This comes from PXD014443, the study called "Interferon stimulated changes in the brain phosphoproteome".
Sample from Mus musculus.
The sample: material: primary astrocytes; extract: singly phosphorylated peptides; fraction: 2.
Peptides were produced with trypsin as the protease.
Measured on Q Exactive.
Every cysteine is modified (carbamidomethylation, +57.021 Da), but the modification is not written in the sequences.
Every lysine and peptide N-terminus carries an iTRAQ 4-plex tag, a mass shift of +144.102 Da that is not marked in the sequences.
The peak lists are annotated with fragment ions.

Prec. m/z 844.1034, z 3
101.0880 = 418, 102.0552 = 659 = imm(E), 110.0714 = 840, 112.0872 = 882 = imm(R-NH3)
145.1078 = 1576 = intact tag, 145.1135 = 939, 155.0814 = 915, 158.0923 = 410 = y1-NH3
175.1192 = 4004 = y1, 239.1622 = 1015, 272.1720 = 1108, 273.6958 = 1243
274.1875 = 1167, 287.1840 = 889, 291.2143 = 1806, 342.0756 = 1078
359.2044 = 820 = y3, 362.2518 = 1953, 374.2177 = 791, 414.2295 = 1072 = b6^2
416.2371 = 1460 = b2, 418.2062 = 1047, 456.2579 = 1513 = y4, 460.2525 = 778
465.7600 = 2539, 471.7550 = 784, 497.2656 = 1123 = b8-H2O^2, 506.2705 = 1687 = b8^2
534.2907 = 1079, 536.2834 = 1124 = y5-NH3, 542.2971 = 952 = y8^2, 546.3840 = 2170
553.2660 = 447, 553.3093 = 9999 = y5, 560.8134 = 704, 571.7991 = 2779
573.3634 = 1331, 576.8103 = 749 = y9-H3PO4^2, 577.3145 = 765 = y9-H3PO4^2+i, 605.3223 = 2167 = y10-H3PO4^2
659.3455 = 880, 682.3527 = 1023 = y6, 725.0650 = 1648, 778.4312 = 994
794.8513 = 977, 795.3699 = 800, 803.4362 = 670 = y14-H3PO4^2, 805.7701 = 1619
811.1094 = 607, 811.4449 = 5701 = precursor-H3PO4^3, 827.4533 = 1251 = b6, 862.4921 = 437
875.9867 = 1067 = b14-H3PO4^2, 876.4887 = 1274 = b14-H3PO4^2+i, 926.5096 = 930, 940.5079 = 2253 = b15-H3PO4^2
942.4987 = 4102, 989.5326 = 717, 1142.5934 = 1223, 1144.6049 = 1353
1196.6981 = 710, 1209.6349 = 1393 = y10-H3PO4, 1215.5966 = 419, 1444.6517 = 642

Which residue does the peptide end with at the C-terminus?
Residue: arginine (R).

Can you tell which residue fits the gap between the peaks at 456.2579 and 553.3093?
The gap equals 97.0514 and corresponds to proline (P), which has a residue mass of 97.0528.

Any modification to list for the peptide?
Yes, it has phosphorylation on S12.

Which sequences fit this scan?
DRPVSQPSLVGS(ph)KEEPPPSR (0.99)